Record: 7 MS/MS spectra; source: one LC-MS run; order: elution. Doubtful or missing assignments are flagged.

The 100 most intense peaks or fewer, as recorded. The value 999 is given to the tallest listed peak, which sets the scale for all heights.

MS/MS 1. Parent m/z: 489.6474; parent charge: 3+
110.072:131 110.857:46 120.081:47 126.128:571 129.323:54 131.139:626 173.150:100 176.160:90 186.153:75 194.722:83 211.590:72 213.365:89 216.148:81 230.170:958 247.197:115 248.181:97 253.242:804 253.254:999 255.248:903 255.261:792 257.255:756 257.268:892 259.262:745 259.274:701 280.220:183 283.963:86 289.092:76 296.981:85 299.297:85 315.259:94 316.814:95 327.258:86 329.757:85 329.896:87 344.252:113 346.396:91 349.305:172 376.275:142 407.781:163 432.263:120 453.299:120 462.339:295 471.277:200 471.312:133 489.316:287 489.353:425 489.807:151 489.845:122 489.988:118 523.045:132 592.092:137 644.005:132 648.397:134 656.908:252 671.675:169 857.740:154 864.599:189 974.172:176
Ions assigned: no ion series assigned
Likeliest peptide: unidentified

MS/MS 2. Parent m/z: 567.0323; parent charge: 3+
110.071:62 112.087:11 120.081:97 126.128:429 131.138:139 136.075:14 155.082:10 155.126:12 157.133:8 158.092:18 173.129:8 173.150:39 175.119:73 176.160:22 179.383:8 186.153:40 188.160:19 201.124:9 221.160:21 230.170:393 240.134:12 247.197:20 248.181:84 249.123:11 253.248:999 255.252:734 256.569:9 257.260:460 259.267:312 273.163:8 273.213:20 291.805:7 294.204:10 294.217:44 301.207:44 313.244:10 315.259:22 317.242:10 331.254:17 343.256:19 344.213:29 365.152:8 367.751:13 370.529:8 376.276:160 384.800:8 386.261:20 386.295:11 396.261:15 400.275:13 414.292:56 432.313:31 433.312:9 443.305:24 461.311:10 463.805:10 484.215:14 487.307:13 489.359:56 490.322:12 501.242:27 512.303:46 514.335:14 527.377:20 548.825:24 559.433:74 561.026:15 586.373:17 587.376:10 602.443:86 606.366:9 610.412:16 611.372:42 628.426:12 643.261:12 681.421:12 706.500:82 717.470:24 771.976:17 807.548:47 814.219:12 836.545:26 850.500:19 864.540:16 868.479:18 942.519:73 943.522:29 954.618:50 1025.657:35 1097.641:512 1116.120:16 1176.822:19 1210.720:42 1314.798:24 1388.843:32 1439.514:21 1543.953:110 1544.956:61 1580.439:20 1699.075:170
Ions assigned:
376.276 → y1
489.359 → y2
602.443 → y3
717.470 → y4
864.540 → y5
294.217 → b1(2+)
367.751 → b2(2+)
1097.641 → b5
1210.720 → b6
559.433 → a1
706.500 → a2
807.548 → a3
561.026 → precursor-H2O(3+)
1699.075 → precursor
120.081 → imm F
230.170 → whole tag
126.128 → reporter
131.138 → reporter
Likeliest peptide: [TMT6plex]-K[TMT6plex]FTFDLLK[TMT6plex] (very strong, 98%)
Bond coverage: 7 of 7; Organism: Pisum sativum

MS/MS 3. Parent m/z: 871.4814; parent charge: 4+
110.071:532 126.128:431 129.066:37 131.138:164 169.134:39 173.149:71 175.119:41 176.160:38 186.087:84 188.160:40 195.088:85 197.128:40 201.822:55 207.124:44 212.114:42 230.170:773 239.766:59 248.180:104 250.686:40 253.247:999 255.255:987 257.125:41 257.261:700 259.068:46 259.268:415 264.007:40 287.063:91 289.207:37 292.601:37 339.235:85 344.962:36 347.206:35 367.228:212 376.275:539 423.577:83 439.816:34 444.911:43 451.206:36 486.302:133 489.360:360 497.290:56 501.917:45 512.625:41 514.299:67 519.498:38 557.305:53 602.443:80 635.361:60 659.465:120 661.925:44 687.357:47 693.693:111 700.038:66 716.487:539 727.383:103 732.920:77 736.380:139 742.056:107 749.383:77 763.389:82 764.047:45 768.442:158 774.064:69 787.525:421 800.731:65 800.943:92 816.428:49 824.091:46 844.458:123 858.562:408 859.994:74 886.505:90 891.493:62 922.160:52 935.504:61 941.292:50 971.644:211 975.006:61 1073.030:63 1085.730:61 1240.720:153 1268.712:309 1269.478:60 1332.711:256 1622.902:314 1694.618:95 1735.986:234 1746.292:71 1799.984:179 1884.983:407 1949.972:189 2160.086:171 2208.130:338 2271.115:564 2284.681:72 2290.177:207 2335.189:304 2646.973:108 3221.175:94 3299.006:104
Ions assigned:
376.275 → y1
489.360 → y2
602.443 → y3
659.465 → y4
716.487 → y5
787.525 → y6
858.562 → y7
971.644 → y8
367.228 → b1
514.299 → b2
1332.711 → b7
444.911 → b7(3+)
1799.984 → b12
2271.115 → b16
1268.712 → b7-CH4SO
1622.902 → b11-CH4SO
1735.986 → b12-CH4SO
891.493 → b12-H2O(2+)
1884.983 → b13-CH4SO
2335.189 → b17-CH4SO
339.235 → a1
486.302 → a2
186.087 → int AGG
257.125 → int AAGG
451.206 → int HGQQ
110.071 → imm H
230.170 → whole tag
126.128 → reporter
131.138 → reporter
Likeliest peptide: [+229.1629]-HFM[+15.9949]EANK[+229.1629]PVASIC[+45.9877]HGQQILAAGGLLK[+229.1629] (strong, 90%)
Organism: Pisum sativum

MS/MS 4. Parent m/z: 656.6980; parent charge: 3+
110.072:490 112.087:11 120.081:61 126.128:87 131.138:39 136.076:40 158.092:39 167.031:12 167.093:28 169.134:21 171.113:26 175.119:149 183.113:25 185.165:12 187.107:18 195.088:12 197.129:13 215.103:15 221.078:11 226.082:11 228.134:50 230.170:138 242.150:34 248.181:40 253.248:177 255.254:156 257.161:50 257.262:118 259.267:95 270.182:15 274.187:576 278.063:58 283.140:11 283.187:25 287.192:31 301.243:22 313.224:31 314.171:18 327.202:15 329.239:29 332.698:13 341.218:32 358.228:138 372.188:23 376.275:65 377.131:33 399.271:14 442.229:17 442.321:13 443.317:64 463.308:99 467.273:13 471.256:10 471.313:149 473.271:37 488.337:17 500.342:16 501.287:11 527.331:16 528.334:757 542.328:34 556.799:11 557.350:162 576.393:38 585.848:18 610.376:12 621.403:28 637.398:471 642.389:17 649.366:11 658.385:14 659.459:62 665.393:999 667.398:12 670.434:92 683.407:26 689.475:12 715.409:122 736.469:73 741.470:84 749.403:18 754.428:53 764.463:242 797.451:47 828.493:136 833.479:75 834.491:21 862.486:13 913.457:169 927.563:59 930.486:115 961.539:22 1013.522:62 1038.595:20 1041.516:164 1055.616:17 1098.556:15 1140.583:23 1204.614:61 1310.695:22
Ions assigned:
175.119 → y1
274.187 → y2
658.385 → y6
715.409 → y7
828.493 → y8
927.563 → y9
1055.616 → y10
1204.614 → y11
287.192 → b1
358.228 → b2
471.313 → b3
528.334 → b4
665.393 → b5
764.463 → b6
913.457 → b7
1041.516 → b8
1140.583 → b9
1310.695 → b11
158.092 → y1-NH3
257.161 → y2-NH3
372.188 → y3-NH3
471.256 → y4-NH3
1038.595 → y10-NH3
443.317 → a3
500.342 → a4
637.398 → a5
736.469 → a6
1013.522 → a8
167.093 → int GH-CO
171.113 → int IG
187.107 → int VD-CO
195.088 → int GH
215.103 → int VD
228.134 → int QV
242.150 → int AIG
270.182 → int VIG
278.063 → int C[+45.9877]Q
314.171 → int VVD
327.202 → int GAVV
341.218 → int QVI
377.131 → int VC[+45.9877]Q
110.072 → imm H
112.087 → imm R-NH3
230.170 → whole tag
126.128 → reporter
131.138 → reporter
Likeliest peptide: [+229.1629]-GAIGHVC[+45.9877]QVIGAVVDVR (strong, 90%)
Apparently also in the isolation window: [TMT6plex]-VLDLAIPVNRPGQIQNQQSILSGFSK[TMT6plex], 5+, precursor 656.98. Ions: y1 376.275, b2 442.321, y2 463.308, b3 557.350, y3 610.376, y4 667.398, b4 670.434, b5 741.470, y5 754.428

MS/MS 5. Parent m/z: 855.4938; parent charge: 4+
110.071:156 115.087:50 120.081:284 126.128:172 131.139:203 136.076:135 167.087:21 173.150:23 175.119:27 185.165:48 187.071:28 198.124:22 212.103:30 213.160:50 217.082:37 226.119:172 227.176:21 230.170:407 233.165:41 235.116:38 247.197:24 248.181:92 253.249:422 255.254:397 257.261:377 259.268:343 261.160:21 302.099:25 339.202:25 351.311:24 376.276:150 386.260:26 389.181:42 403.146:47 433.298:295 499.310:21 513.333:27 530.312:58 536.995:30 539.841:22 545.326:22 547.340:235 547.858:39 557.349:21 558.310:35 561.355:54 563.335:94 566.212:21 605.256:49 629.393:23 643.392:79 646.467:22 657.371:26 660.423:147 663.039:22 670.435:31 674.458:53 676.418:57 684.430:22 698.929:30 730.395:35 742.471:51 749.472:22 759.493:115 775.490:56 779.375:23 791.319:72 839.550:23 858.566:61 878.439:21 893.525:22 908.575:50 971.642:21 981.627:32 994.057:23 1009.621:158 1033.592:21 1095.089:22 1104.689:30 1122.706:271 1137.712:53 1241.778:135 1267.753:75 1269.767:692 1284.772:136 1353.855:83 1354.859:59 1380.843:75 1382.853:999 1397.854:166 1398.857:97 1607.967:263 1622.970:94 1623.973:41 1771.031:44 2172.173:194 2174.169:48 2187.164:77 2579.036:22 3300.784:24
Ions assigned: no ion series assigned
Likeliest peptide: unknown

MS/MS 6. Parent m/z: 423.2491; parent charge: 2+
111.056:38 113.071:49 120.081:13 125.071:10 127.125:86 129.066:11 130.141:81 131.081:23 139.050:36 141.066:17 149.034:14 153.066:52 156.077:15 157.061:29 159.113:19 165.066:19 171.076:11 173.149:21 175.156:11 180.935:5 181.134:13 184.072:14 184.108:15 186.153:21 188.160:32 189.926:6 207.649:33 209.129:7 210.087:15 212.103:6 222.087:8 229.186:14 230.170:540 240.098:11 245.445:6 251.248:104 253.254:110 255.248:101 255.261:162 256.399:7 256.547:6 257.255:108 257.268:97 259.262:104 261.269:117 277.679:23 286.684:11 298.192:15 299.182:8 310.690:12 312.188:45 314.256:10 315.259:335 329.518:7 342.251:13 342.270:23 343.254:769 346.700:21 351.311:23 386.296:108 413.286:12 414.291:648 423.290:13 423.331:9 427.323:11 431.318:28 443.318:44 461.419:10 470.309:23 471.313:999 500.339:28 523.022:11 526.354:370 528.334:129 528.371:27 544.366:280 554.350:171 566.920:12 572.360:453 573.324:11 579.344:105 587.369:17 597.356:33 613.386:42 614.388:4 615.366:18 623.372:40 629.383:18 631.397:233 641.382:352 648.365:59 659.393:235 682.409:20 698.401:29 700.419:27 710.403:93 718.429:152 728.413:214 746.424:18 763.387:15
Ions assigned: no ion series assigned
Likeliest peptide: not identified

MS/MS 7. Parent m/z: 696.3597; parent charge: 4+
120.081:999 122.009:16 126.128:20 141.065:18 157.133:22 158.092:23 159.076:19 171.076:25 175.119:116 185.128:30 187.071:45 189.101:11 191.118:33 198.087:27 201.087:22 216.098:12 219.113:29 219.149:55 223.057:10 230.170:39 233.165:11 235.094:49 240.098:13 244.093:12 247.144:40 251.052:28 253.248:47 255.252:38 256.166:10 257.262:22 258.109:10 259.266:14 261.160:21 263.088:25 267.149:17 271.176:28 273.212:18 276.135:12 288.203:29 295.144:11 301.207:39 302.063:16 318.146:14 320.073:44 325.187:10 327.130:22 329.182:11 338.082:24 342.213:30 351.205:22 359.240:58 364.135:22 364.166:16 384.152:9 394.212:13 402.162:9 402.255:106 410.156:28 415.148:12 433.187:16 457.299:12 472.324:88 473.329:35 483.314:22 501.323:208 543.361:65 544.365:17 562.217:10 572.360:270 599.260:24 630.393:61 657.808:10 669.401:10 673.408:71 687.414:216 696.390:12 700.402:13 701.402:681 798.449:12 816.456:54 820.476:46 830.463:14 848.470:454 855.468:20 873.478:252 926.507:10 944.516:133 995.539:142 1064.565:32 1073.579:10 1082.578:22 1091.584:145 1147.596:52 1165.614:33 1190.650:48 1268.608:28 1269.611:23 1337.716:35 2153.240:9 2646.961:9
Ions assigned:
175.119 → y1
288.203 → y2
359.240 → y3
472.324 → y4
543.361 → y5
630.393 → y6
687.414 → y7
816.456 → y8
873.478 → y9
944.516 → y10
1091.584 → y11
1190.650 → y12
1337.716 → y13
301.207 → b1
402.255 → b2
501.323 → b3
572.360 → b4
701.402 → b5
848.470 → b6
995.539 → b7
1082.578 → b8
158.092 → y1-NH3
271.176 → y2-NH3
342.213 → y3-NH3
669.401 → y7-H2O
798.449 → y8-H2O
855.468 → y9-H2O
926.507 → y10-H2O
1073.579 → y11-H2O
483.314 → b3-H2O
830.463 → b6-H2O
1064.565 → b8-H2O
1165.614 → b9-H2O
273.212 → a1
544.365 → a4
673.408 → a5
820.476 → a6
141.065 → int SA-H2O
157.133 → int AL-CO
159.076 → int SA
185.128 → int AL
187.071 → int GE
191.118 → int FA-CO
198.087 → int GSA-H2O
201.087 → int AE
216.098 → int GSA
219.113 → int FA
219.149 → int FV-CO
223.057 → int TC[+45.9877]-CO
233.165 → int IF-CO
235.094 → int C[+45.9877]I-CO
240.098 → int AGE-H2O
244.093 → int GEG
247.144 → int FV
251.052 → int TC[+45.9877]
256.166 → int ALA
258.109 → int AGE
261.160 → int IF
263.088 → int C[+45.9877]I
267.149 → int FF-CO
276.135 → int FAG
295.144 → int FF
320.073 → int STC[+45.9877]-H2O
329.182 → int GSAL
338.082 → int STC[+45.9877]
364.135 → int TC[+45.9877]I
394.212 → int FVF
410.156 → int C[+45.9877]IF
120.081 → imm F
230.170 → whole tag
126.128 → reporter
473.329 → y4 isotope
Likeliest peptide: [+229.1629]-ATVAEFFSTC[+45.9877]IFVFAGEGSALALR (strong, 90%)
Organism: Pisum sativum

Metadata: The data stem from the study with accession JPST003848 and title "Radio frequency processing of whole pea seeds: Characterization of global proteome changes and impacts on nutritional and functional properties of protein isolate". Sampled organism(s): Lathyrus oleraceus subsp. oleraceus. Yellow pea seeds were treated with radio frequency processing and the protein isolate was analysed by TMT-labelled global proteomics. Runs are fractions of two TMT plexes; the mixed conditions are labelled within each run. Sample conditions: material: seed protein isolate. Proteins were subjected to digestion with trypsin. For these measurements the instrument was Q Exactive.